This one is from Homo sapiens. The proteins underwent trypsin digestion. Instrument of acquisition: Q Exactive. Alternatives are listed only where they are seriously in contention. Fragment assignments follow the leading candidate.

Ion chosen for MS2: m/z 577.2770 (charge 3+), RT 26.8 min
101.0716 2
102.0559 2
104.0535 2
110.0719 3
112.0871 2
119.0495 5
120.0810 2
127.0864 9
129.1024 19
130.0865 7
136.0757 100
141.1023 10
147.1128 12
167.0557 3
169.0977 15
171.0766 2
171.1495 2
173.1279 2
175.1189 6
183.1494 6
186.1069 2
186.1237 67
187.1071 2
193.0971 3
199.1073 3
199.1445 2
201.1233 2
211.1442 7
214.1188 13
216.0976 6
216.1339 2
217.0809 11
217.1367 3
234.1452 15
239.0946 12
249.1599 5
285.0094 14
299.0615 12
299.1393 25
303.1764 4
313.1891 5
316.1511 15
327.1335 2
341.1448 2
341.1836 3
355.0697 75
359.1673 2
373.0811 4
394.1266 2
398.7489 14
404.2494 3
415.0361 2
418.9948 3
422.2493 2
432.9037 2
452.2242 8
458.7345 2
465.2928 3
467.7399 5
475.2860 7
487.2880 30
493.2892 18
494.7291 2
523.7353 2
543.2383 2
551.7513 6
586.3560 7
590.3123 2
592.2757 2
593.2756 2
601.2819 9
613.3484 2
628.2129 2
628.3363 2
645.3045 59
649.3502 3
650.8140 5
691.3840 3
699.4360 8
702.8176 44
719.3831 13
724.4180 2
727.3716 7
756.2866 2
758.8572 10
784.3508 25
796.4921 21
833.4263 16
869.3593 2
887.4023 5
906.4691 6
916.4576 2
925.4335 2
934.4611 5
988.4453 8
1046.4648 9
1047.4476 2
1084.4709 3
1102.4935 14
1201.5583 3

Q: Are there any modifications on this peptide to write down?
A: Yes. Present: carbamidomethylation on C9.

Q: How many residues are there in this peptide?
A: 16 residues long.

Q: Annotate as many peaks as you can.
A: 186.1237 a2+; 129.1024 y1-H2O+; 234.1452 y2+; 316.1511 int VTD; 1102.4935 y10+; 214.1188 b2+; 147.1128 y1+; 758.8572 y14++; 601.2819 y11++; 988.4453 y9+; 130.0865 y1-NH3+; 475.2860 y5+; 727.3716 y7+; 551.7513 y10++; 887.4023 y8+; 650.8140 y12++; 313.1891 int VVN; 404.2494 y4+; 1084.4709 y10-H2O+; 1201.5583 y11+; 110.0719 imm. H; 590.3123 y6+; 216.1339 y2-H2O+; 628.3363 b6+; 494.7291 y9++; 592.2757 y11-H2O++; 543.2383 y10-NH3++

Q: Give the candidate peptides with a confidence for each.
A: NVTDVVNTC[+57.0215]HDAGISK
ID confidence: 0.99

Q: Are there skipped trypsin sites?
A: Missed sites: 0.

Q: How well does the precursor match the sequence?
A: The expected m/z is 577.2773, making the error -0.5 ppm.

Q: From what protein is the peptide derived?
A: RNA-splicing ligase RtcB homolog (RTCB, Q9Y3I0), residues 477 to 492.